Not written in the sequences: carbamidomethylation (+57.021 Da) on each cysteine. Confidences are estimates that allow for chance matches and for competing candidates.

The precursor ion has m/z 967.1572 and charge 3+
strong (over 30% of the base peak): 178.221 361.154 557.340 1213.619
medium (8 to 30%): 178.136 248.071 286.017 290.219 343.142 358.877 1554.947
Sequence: CSLLPVVNNSGAICNSWK(gg)LDPATLR (prob. 60%) or other (prob. 40%)
Ion assignments: b2 248.07, b3-18 343.14, b3 361.15, y5 557.34, y21^2+ 1213.62

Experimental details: The sample was taken from Homo sapiens. The sample: strain: HEK293T; material: cells; extract: K-ε-GG ubiquitin remnant peptide enrichment. Protein digestion was performed with trypsin. Spectra were recorded on Orbitrap Fusion Lumos using HCD fragmentation.